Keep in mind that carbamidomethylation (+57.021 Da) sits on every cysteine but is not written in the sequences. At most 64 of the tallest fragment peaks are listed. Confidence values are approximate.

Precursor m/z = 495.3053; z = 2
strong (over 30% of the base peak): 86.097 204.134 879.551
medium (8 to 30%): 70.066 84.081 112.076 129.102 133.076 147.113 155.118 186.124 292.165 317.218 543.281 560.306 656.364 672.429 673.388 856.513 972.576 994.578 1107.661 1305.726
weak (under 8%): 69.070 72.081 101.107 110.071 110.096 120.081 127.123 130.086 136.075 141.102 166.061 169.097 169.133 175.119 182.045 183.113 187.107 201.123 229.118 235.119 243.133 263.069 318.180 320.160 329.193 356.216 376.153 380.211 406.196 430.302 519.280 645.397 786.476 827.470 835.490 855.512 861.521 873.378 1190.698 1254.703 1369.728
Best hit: [+26.0157]-KYIEIIGK
Chance of being right: 0.90
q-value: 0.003
Protein's organism: Candidatus Nitrosocaldus
Peak annotations:
mz,ion
84.08,K-NH3 immonium
86.10,L/I immonium
101.11,K immonium
127.12,a1
129.10,y1-H2O
130.09,y1-NH3
136.08,Y immonium
147.11,y1
155.12,b1
186.12,y2-H2O
187.11,y2-NH3
204.13,y2
317.22,y3
318.18,b2
356.22,int. IEI
406.20,int. YIE
430.30,y4
519.28,int. YIEI
543.28,b4-NH3
560.31,b4
645.40,a5
656.36,b5-NH3
672.43,y6
673.39,b5
786.48,b6
835.49,y7

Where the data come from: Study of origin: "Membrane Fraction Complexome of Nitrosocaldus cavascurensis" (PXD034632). The sample comes from Candidatus Nitrosocaldus cavascurensis. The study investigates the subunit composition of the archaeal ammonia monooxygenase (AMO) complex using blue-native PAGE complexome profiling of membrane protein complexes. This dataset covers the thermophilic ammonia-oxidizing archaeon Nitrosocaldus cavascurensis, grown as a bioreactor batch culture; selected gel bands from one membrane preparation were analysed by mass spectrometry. Experimental condition: material: cell membrane fraction; medium: freshwater medium with 1 mM ammonium chloride and 1 mM pyruvate; setting: bioreactor batch culture at 68 °C, pH 7.0; extract: n-dodecyl-beta-D-maltoside solubilized membrane proteins, blue-native PAGE gel bands. Proteins were digested with trypsin. The mass spectrometer used for acquisition was Q Exactive HF. Peaks come from MaxQuant's processed lists, in which most multiply charged fragments are given as 1+.